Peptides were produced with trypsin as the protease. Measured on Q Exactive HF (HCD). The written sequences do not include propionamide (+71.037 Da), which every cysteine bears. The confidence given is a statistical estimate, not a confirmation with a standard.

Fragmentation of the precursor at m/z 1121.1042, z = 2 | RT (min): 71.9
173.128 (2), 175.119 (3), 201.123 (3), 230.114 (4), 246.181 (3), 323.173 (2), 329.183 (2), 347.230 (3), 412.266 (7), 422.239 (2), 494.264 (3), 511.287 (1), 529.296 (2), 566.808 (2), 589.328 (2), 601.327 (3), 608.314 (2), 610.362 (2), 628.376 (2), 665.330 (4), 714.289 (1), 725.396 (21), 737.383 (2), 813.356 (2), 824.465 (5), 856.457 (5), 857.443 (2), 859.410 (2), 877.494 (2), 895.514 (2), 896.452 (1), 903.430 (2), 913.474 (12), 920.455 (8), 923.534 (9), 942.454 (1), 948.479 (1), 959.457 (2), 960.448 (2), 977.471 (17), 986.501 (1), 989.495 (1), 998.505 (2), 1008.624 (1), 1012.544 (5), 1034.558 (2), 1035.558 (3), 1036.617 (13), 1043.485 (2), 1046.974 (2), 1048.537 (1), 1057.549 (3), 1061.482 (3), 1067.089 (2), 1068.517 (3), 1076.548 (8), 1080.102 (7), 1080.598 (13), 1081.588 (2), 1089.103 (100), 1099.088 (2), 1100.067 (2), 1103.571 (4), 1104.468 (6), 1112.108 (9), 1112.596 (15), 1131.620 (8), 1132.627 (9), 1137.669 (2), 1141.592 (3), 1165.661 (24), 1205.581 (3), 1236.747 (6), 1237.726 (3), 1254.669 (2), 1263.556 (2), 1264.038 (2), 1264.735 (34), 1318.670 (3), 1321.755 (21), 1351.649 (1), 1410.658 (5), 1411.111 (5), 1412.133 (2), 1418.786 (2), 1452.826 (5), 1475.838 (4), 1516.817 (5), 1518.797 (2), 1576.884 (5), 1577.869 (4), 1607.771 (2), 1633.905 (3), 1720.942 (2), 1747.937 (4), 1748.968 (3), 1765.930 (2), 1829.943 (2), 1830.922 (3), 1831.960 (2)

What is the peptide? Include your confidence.
1. AALRPTDVVLEVGPGTGNM(+15.99)TVK (prob. 99%)

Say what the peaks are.
173.128 is TV-CO internal | 201.123 is TV internal | 246.181 is y2 | 347.230 is y3 | 412.266 is b4 | 494.264 is y4 | 608.314 is y5 | 610.362 is b6 | 665.330 is y6 | 725.396 is b7 | 824.465 is b8 | 856.457 is y9-CH4SO | 903.430 is y9-NH3 | 913.474 is y10-CH4SO | 920.455 is y9 | 923.534 is b9 | 959.457 is y10-H2O | 960.448 is y10-NH3 | 977.471 is y10 | 989.495 is b20-H2O^2+ | 998.505 is b20^2+ | 1008.624 is a10 | 1012.544 is y11-CH4SO | 1036.617 is b10 | 1076.548 is y11 | 1089.103 is parent-CH4SO^2+ | 1112.108 is parent-H2O^2+ | 1112.596 is parent-NH3^2+ | 1137.669 is a11 | 1141.592 is y12-CH4SO | 1165.661 is b11 | 1205.581 is y12 | 1254.669 is y13-CH4SO | 1264.735 is b12 | 1318.670 is y13 | 1321.755 is b13 | 1418.786 is b14 | 1475.838 is b15 | 1516.817 is y15 | 1576.884 is b16 | 1633.905 is b17 | 1747.937 is b18 | 1765.930 is y18-CH4SO | 1829.943 is y18

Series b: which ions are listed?
b4, b6, b7, b8, b9, b10, b11, b12, b13, b14, b15, b16, b17, b18 and b20.

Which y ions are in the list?
y2, y3, y4, y5, y6, y9, y10, y11, y12, y13, y15 and y18.

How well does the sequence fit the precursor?
theoretical_mz=1121.0990; error=+4.6 ppm.